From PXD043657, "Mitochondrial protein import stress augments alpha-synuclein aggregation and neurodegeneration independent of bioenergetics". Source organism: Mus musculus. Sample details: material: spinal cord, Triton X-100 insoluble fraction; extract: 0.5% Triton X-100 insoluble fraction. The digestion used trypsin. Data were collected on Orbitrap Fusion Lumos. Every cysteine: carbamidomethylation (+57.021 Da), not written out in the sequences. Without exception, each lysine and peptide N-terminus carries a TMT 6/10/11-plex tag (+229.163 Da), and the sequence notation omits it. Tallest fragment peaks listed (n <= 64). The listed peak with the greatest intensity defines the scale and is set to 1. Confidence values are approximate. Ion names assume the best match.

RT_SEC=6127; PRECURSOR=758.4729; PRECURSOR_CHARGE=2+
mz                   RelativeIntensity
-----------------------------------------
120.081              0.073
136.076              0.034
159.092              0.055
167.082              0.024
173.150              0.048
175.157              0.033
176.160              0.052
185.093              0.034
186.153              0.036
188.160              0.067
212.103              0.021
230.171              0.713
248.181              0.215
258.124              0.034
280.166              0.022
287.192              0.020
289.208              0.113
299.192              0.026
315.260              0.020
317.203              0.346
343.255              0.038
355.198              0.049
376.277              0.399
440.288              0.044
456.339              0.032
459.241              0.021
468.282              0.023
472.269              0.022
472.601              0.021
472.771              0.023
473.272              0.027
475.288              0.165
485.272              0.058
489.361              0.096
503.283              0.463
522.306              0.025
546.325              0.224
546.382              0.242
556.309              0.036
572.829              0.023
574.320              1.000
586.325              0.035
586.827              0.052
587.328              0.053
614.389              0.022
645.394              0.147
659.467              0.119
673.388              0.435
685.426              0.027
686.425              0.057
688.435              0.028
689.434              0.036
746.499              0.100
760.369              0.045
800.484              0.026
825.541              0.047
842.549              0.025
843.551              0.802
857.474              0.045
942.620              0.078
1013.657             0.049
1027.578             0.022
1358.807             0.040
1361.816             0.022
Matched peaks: y1 +K at 376.277 | y2 +L at 489.361 | y3 +G at 546.382 | y4 +L at 659.467 | y5 +S at 746.499 | y6 +P at 843.551 | y7 +V at 942.620 | y8 +A at 1013.657 | b1 +S at 317.203 | b2 +W at 503.283 | b3 +A at 574.320 | b4 +V at 673.388 | b6 +PS at 857.474 | b8 +LG at 1027.578 | y6-H2O at 825.541 | b2-H2O at 485.272 | b3-H2O at 556.309 | a1 at 289.208 | a2 at 475.288 | a3 at 546.325 | a4 at 645.394 | int PS-H2O at 167.082 | int PS at 185.093 | int WA at 258.124 | int AVPS at 355.198 | int PSLGL at 468.282 | Imm-W at 159.092 | cleaved tag at 230.171
Proposed sequence: SWAVPSLGLK
Confidence: very high
Competing matches: none
Modified residues: only the fixed ones | Molecular formula: C66[13C]8H120N14[15N]2O17 | Theoretical neutral mass: 1514.9226 Da | Intensity explained: 81% | Bond coverage: 9 of 9 | Order not fixed by the main ion series: none